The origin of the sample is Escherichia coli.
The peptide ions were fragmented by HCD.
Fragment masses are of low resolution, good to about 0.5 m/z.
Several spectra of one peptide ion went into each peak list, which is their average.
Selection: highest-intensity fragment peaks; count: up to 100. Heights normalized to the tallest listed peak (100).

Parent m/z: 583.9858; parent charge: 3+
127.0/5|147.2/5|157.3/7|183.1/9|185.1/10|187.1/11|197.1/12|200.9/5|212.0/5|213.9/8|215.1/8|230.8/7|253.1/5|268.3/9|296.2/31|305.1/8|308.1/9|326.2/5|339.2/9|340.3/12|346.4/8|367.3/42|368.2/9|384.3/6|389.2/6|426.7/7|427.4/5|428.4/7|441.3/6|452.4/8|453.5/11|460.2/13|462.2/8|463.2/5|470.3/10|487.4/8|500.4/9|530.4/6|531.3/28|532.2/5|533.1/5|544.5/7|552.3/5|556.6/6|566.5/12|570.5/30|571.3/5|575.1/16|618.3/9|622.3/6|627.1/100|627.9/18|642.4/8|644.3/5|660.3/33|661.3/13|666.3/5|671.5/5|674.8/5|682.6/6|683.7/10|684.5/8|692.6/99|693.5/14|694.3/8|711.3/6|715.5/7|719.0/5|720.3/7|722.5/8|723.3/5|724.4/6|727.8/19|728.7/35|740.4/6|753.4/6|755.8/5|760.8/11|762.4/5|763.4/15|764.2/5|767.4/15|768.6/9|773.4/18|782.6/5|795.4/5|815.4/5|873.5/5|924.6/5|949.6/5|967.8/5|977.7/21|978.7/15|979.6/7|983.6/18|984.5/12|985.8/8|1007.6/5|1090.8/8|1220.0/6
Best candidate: Q(pyro)LAAMLRPIIEANNGR
Certainty: 99%
Bonds covered: 10 of 15; Protein: ATP-dependent DNA helicase YoaA (yoaA, P76257); Protein positions: 451-466; Order taken from the database: Q1-L2, P8-I9, N13-R16
What each peak is:
* 460.2 = y4
* 531.3 = y5
* 660.3 = y6
* 773.4 = y7
* 983.6 = y9
* 570.5 = y10^2
* 627.1 = y11^2
* 692.6 = y12^2
* 462.2 = y12^3
* 727.8 = y13^2
* 763.4 = y14^2
* 296.2 = b3
* 367.3 = b4
* 767.4 = b7
* 1090.8 = b10
* 215.1 = y2-NH3
* 197.1 = a2
* 268.3 = a3
* 339.2 = a4
* 470.3 = a5
* 368.2 = b4 iso1
* 532.2 = y5 iso1
* 661.3 = y6 iso1
* 768.6 = b7 iso1
* 984.5 = y9 iso1